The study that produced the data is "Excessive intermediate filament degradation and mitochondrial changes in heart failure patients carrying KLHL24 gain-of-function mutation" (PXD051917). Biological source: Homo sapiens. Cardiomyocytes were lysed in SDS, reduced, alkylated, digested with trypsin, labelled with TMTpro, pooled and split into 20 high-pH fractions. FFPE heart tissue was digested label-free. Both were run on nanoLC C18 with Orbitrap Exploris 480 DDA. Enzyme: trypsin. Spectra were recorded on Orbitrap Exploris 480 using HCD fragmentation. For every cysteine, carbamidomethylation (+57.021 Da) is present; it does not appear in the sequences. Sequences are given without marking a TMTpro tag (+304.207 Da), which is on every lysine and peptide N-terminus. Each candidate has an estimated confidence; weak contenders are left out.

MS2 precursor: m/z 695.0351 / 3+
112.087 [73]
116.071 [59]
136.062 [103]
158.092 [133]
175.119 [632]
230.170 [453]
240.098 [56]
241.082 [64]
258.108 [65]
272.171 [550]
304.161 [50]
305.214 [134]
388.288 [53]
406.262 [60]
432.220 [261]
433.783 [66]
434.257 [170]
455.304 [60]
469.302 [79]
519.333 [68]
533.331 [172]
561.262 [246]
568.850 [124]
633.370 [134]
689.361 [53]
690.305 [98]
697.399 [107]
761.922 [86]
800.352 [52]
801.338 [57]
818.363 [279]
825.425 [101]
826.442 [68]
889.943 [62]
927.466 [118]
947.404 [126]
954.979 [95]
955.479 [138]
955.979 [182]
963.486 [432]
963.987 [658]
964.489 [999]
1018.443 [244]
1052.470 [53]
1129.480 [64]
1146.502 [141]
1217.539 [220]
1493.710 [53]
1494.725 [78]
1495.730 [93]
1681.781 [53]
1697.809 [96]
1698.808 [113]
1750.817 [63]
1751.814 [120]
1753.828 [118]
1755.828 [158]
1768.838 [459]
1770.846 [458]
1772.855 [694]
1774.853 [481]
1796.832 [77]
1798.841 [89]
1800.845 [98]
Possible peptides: {"EKAQAEQEEQER": "99%"}
PTMs: only the fixed ones; Chemical formula: C74[13C]14H145N21[15N]4O32; Intensity explained: 35%; Cleavages seen: 11 of 11; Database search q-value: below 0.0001; Source protein: MAP7 domain-containing protein 1 (MAP7D1, Q3KQU3); Protein positions: 660-671; Protein's organism: Homo sapiens
Fragment matches: 175.119 = y1 | 818.363 = y6 | 432.220 = y3 | 561.262 = y4 | 1018.443 = y8 | 1217.539 = y10 | 533.331 = b4^2 | 434.257 = b1 | 1146.502 = y9 | 633.370 = b6^2 | 305.214 = tag ion | 158.092 = y1-NH3 | 947.404 = y7 | 568.850 = b5^2 | 697.399 = b7^2 | 825.425 = y11^2 | 690.305 = y5 | 761.922 = b8^2 | 469.302 = b3^2 | 112.087 = immonium R-NH3 | 826.442 = b9^2 | 433.783 = b2^2 | 1129.480 = y9-NH3 | 406.262 = a1 | 801.338 = y6-NH3 | 689.361 = parent-NH3^3 | 800.352 = y6-H2O | 304.161 = y2